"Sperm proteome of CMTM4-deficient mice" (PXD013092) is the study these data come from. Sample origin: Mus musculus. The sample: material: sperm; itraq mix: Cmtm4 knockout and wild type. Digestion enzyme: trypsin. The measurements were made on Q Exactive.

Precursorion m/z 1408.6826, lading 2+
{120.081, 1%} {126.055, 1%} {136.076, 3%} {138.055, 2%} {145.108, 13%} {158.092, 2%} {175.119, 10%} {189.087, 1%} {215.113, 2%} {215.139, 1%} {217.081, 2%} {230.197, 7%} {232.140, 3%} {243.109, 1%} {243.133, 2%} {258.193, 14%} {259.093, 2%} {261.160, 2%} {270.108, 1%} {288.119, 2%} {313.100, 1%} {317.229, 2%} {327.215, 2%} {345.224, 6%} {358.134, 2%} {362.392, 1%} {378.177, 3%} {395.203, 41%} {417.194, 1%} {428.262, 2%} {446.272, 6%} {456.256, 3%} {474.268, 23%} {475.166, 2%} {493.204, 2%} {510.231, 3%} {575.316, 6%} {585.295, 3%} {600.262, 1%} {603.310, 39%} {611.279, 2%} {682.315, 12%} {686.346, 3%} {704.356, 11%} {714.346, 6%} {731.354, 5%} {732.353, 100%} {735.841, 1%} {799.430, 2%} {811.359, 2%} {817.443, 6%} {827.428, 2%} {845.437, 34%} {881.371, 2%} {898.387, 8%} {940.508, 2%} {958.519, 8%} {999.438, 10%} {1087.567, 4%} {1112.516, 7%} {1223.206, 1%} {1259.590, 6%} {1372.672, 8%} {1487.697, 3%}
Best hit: (itraq4)-LSEEEILENQDLFLTSEATDYGR (prob. 0.99)
Mods: an iTRAQ 4-plex tag on the N-terminus; Formula: C119[13C]3H190N29[15N]O46; Explained intensity: 95%; Cleavages seen: 21 of 22; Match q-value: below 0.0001; Protein match: Reticulocalbin-2 (Rcn2, Q8BP92); Neutral mass: 2815.351 Da; Stretches of unproven order: N9-Q10
Identified fragments:
120.081  imm(F)
136.076  imm(Y)
145.108  intact tag
158.092  y1-NH3+
175.119  y1+
189.087  internal-TS
215.113  y2-NH3+
215.139  internal-LT
217.081  internal-SE
230.197  a1+
232.140  y2+
243.109  internal-NQ
243.133  internal-EI
258.193  b1+
259.093  internal-EE
261.160  internal-LF
270.108  internal-SEA-H2O
288.119  internal-SEA
317.229  a2+
327.215  b2-H2O+
345.224  b2+
358.134  internal-NQD
378.177  y3-NH3+
395.203  y3+
446.272  a3+
456.256  b3-H2O+
474.268  b3+
475.166  internal-SEEE
493.204  y4-NH3+
510.231  y4+
575.316  a4+
585.295  b4-H2O+
603.310  b4+
611.279  y5+
682.315  y6+
704.356  a5+
714.346  b5-H2O+
732.353  b5+
735.841  y13-NH3++
811.359  y7+
817.443  a6+
827.428  b6-H2O+
845.437  b6+
881.371  y8-NH3+
898.387  y8+
940.508  b7-H2O+
958.519  b7+
999.438  y9+
1087.567  b8+
1112.516  y10+
1259.590  y11+
1372.672  y12+
1487.697  y13+